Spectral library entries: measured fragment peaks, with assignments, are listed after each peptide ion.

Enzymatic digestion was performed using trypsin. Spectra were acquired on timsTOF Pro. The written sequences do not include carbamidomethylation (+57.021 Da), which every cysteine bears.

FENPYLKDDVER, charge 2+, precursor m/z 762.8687
391.1600	3	b3+
488.2190	1	?
518.2550	2	y4+
623.2730	1	?
633.2790	4	y5+
634.2660	1	?
746.3440	1	b6-H2O+
874.4590	5	y7+
1037.5220	3	y8+
1122.5070	2	b9+
1134.5760	18	y9+
1231.5909	4	y10-NH3+
1248.6121	14	y10+
1377.6580	2	y11+
1388.6240	1	?
1487.7090	1	?
1507.6870	2	?
1524.7240	100	parent+
1526.7300	5	?
Assignment confidence: very high, 99%